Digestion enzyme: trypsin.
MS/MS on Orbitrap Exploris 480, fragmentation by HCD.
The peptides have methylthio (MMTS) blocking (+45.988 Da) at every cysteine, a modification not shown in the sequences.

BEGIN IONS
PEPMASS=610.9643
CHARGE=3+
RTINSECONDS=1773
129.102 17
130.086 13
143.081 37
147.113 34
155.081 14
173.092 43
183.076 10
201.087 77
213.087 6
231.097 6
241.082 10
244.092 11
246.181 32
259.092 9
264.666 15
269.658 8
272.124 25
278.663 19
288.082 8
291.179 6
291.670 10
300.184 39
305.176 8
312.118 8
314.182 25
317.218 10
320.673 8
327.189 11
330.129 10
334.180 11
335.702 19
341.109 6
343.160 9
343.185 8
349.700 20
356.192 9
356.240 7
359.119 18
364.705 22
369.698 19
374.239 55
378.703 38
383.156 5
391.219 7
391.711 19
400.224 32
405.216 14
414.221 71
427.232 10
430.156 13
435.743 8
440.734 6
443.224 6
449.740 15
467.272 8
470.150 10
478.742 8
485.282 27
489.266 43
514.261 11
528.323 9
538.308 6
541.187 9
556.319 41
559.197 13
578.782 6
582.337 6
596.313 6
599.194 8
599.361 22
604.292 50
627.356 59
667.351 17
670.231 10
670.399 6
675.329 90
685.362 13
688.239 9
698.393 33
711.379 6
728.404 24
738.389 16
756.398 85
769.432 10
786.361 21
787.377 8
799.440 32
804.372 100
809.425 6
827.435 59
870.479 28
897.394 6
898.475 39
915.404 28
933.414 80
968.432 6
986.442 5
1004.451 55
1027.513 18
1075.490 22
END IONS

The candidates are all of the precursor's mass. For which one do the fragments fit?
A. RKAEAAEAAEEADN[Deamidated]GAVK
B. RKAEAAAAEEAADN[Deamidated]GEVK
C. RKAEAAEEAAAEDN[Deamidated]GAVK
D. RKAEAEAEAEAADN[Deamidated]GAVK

The answer is A. Number of matched b and y ions: 26 for A, 17 for B, 20 for C and 19 for D.

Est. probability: 0.99
Peak identities: 147.113 y1+, 246.181 y2+, 317.218 y3+, 374.239 y4+, 489.266 y5+, 604.292 y6+, 675.329 y7+, 804.372 y8+, 933.414 y9+, 1004.451 y10+, 1075.490 y11+, 356.240 b3+, 485.282 b4+, 556.319 b5+, 278.663 b5++, 627.356 b6+, 314.182 b6++, 756.398 b7+, 378.703 b7++, 827.435 b8+, 414.221 b8++, 898.475 b9+, 449.740 b9++, 1027.513 b10+, 514.261 b10++, 578.782 b11++, 129.102 y1-H2O+, 130.086 y1-NH3+, 786.361 y8-H2O+, 915.404 y9-H2O+, 986.442 y10-H2O+, 467.272 b4-H2O+, 538.308 b5-H2O+, 269.658 b5-H2O++, 305.176 b6-H2O++, 738.389 b7-H2O+, 369.698 b7-H2O++, 809.425 b8-H2O+, 405.216 b8-H2O++, 440.734 b9-H2O++, 528.323 a5+, 599.361 a6+, 728.404 a7+, 799.440 a8+, 870.479 a9+, 143.081 int. AA, 173.092 int. AE-CO, 183.076 int. AE-H2O, 201.087 int. AE, 231.097 int. EE-CO, 241.082 int. EE-H2O, 244.092 int. N[Deamidated]GA, 259.092 int. EE, 272.124 int. AEA, 288.082 int. DN[Deamidated]G, 312.118 int. AEE-H2O, 330.129 int. AEE, 343.160 int. AEAA, 359.119 int. ADN[Deamidated]G